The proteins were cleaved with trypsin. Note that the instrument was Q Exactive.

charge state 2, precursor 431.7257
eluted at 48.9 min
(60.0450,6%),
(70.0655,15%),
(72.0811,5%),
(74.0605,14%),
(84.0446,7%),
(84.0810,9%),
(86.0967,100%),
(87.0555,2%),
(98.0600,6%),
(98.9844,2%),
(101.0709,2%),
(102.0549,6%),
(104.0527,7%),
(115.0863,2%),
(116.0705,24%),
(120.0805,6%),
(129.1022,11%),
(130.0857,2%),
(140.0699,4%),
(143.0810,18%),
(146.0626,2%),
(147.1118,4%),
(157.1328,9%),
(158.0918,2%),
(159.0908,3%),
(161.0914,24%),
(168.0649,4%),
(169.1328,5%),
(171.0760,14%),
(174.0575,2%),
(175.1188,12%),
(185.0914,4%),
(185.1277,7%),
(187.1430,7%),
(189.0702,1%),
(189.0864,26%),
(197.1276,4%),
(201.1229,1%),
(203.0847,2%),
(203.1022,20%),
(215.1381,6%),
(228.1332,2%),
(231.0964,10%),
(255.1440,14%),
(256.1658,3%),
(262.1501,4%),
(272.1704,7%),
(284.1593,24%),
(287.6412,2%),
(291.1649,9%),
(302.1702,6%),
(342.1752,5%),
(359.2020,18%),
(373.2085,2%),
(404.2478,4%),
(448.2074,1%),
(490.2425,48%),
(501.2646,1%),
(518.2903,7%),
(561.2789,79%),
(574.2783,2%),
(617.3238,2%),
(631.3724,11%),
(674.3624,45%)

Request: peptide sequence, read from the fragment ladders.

The 2+ precursor ion, m/z 431.7257, has neutral mass 861.437 Da.

y series, read from the C-terminus, beginning at water plus a proton (19.018):
y1 175.1188: +156.1010 = R
y2 272.1704: +97.0516 = P
y3 359.2020: +87.0316 = S
y4 490.2425: +131.0405 = M
y5 561.2789: +71.0364 = A
y6 674.3624: +113.0835 = L/I
Step from the last y ion to MH+: 188.08 = possibly G + M, or S + T (order not shown)

b ions, from the N-terminus, starting at a proton (1.007):
b2 189.0864: +188.0791 = possibly G + M, or S + T (order not shown)
b3 302.1702: +113.0838 = L/I
b4 373.2085: +71.0383 = A

These steps get as far as [gap 188.0791]LAMSPR, leaving the gaps open. I and L are not distinguished.

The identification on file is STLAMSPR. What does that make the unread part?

- ST: calculated 188.080, observed 188.0791
Calculated mass 861.438 Da; observed 861.437 Da.

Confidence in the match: very high
Peak assignments: 86.0967 is L/I immonium | 561.2789 is y5 | 490.2425 is y4 | 674.3624 is y6 | 189.0864 is b2 | 284.1593 is b3-H2O | 161.0914 is a2 | 359.2020 is y3 | 70.0655 is P immonium | 255.1440 is y2-NH3 | 171.0760 is b2-H2O | 74.0605 is T immonium | 175.1188 is y1 | 157.1328 is int LA-CO | 185.1277 is int LA | 272.1704 is y2 | 187.1430 is int TL-CO | 104.0527 is M immonium | 60.0450 is a1 | 302.1702 is b3 | 215.1381 is int TL | 342.1752 is y3-NH3 | 197.1276 is int TL-H2O | 185.0914 is int SP | 158.0918 is y1-NH3 | 373.2085 is b4 | 203.0847 is int AM